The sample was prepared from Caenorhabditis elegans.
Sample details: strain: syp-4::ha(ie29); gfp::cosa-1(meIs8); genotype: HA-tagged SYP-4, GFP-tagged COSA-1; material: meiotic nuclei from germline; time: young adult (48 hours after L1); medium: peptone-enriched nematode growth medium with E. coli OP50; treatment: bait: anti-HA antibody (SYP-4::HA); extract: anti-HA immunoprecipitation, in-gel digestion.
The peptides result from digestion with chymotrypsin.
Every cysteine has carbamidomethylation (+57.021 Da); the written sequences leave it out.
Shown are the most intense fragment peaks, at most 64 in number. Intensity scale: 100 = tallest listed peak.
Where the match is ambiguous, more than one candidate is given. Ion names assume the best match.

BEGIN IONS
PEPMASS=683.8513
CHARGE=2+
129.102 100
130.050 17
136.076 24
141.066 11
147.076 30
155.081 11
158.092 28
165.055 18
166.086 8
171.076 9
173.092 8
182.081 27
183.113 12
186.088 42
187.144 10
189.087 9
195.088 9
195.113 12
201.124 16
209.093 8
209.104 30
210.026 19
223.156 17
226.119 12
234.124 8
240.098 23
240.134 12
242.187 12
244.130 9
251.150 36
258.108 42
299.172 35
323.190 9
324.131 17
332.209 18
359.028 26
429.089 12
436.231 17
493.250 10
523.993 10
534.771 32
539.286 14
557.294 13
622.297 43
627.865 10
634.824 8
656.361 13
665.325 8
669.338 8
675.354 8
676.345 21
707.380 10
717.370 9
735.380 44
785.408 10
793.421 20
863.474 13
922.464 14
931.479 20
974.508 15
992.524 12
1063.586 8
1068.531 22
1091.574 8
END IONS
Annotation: 130.050 [y1-NH3], 147.076 [y1], 158.092 [a2], 186.088 [b2], 258.108 [y2-H2O], 299.172 [b3], 324.131 [int(HGE)], 436.231 [b4], 493.250 [b5], 534.771 [y9++], 622.297 [b6], 707.380 [a7], 717.370 [b7-H2O], 735.380 [b7], 863.474 [b8], 931.479 [y8], 974.508 [b9-H2O], 992.524 [b9], 1068.531 [y9]
Peptide matches:
  NALHGELKEVEQ (prob. 99%)
Modifications: none
Matched intensity: 39%
Protein match: Alpha-2-macroglobulin RAP C-terminal domain-containing protein (5N226, G5EF26)
Protein's organism: Caenorhabditis elegans
Neutral mass: 1365.688 Da
Order taken from the database: N1-A2, V10-E11